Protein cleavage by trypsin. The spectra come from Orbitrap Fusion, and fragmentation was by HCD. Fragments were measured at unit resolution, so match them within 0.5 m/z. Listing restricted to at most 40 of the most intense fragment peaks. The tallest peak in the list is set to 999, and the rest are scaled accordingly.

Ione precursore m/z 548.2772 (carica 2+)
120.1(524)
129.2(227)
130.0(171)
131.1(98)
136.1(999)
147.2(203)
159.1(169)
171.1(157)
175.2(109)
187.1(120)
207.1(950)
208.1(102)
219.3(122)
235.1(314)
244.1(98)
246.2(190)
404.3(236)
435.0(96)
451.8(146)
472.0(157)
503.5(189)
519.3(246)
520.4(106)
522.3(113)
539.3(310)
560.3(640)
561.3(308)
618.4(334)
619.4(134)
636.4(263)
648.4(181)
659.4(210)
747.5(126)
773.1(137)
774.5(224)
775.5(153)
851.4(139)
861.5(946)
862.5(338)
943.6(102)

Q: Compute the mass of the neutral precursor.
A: That works out to 1094.540 Da: (m/z − 1.00728) × 2.

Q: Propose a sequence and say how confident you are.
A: AYSGVVDWAK
ID confidence: 99%

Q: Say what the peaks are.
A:
ion	m/z
y1-H2O+	129.2
imm(Y)	136.1
y1+	147.2
imm(W)	159.1
a2+	207.1
b2+	235.1
y3+	404.3
y4+	519.3
y4+ M+1	520.4
p-H2O++	539.3
y5+	618.4
y5+ M+1	619.4
y7+	774.5
y8+	861.5
y8+ M+1	862.5

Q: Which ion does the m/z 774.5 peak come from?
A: m/z 774.5 is due to y7+, that is, the last 7 residues (GVVDWAK), charge 1+.

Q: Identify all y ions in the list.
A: y1, y3, y4, y5, y7 and y8.

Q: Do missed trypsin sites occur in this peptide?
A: Missed sites: 0.

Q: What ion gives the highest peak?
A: That peak, m/z 136.1, is imm(Y): the immonium ion of tyrosine.